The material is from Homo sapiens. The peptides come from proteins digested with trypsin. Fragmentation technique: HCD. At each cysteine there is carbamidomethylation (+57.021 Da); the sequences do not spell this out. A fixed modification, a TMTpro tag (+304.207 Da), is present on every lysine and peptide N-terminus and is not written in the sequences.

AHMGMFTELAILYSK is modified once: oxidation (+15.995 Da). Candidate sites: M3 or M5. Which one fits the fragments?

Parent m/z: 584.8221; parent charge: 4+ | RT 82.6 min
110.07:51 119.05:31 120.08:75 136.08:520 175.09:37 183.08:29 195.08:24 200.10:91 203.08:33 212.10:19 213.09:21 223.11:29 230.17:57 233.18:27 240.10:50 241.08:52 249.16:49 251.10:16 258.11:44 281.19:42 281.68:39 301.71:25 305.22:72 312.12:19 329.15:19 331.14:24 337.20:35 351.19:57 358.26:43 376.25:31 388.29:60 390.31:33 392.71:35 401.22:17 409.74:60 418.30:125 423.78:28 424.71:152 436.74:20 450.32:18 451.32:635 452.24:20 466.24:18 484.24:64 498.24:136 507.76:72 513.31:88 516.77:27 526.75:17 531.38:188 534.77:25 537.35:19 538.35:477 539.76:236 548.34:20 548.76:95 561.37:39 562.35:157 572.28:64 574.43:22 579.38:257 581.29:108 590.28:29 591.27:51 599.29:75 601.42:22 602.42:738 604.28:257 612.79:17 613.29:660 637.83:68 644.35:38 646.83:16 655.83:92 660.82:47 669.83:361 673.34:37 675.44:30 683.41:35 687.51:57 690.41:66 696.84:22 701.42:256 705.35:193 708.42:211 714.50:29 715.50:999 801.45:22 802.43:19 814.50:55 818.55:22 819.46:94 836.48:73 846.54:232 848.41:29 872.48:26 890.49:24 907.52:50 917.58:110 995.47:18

The modification lies on M5, hence AHMGM[+15.9949]FTELAILYSK. A fit to b4^2 at 351.19 and b3 at 644.35 is obtained with M5 and not with M3.

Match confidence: 0.95
Peak assignments: 110.07 immonium H, 120.08 immonium F, 136.08 immonium Y, 223.11 int YS-CO, 251.10 int YS, 305.22 intact tag, 351.19 b4^2, 376.25 b1, 424.71 b5^2, 451.32 y1, 498.24 b6^2, 513.31 b2, 538.35 y2, 539.76 b7-H2O^2, 548.76 b7^2, 604.28 b8-H2O^2, 613.29 b8^2, 644.35 b3, 660.82 b9-H2O^2, 669.83 b9^2, 683.41 y3-H2O, 701.42 y3, 705.35 b10^2, 814.50 y4, 848.41 b5, 995.47 b6